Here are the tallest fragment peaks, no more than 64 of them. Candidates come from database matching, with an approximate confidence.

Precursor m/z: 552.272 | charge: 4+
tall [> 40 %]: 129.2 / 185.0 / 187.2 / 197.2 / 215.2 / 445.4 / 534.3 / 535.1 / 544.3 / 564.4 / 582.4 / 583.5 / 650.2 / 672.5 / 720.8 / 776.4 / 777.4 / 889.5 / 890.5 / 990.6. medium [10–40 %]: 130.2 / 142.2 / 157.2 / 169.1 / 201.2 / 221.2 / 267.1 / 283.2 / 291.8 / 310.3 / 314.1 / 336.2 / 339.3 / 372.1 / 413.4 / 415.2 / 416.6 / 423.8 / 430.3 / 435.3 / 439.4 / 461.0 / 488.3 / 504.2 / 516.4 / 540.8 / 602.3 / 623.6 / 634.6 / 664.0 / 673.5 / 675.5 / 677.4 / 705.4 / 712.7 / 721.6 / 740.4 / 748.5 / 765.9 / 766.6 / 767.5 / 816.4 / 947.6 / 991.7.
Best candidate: [+42.0106]-C[+57.0215]IEARASGKSPQPQLLS[+79.9663]NK - 80% or [+42.0106]-C[+57.0215]IEARASGKS[+79.9663]PQPQLLSNK - 10% or [+42.0106]-C[+57.0215]IEARAS[+79.9663]GKSPQPQLLSNK - 5%
Same sequence; the site is what is uncertain.
Annotated peaks for the leading candidate: 129.2 [y1-H2O], 445.4 [b3], 488.3 [a4], 516.4 [b4], 672.5 [b5]

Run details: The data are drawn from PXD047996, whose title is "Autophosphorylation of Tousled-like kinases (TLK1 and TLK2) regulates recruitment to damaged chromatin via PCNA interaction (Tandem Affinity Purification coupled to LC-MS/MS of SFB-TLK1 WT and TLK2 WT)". The sample was sourced from Homo sapiens. SFB-tagged bait transfected into HEK293T; streptavidin then S-protein tandem affinity purification; short in-gel trypsin digestion; C18 nanoLC (Xselect CSH, 100 min) on Orbitrap Fusion, top-10 DDA with HCD, ion-trap MS2. The sample: strain: HEK293T; material: cell lysate, soluble fraction; genotype: overexpression of SFB-tagged TLK2 wild type; treatment: bait SFB-TLK2; time: 24 hours after transfection; medium: DMEM with 10% fetal bovine serum; extract: tandem affinity purification (streptavidin, S-protein). Instrument: Orbitrap Fusion. The fragment scans are low resolution (about ±0.5 m/z).